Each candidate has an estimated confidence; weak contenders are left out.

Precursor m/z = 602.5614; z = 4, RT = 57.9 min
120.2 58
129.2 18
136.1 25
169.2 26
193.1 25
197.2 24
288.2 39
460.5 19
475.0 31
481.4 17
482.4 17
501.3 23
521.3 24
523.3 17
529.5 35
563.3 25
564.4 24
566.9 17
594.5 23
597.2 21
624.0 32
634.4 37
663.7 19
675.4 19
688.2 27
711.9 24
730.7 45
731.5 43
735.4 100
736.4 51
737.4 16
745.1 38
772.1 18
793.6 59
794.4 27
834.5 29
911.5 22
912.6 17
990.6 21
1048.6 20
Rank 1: PVIAAVHGGC[Carbamidomethyl]IGGGVDLVTAC[Carbamidomethyl]DIR
Reliability: 99%
Precursor error: +0.7 ppm | Bonds covered: 9 of 23 | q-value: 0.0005 | Taxon: Homo sapiens | Observed mass: 2406.216 Da | Order not fixed by the main ion series: P1-V2, I3-G12, V15-D16, C21-D22, I23-R24
Peaks accounted for: 169.2 = a2+ | 197.2 = b2+ | 288.2 = y2+ | 563.3 = y4+ | 566.9 = b12++ | 624.0 = b14++ | 634.4 = y5+ | 730.7 = b16++ | 735.4 = y6+ | 736.4 = y6+ iso1 | 834.5 = y7+

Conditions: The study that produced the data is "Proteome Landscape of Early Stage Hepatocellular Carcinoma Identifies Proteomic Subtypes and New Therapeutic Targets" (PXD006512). Sample origin: Homo sapiens. The proteins were cleaved with trypsin. Acquisition details: instrument Orbitrap Fusion, fragmentation HCD. MS2 resolution: low (0.5 m/z tolerance).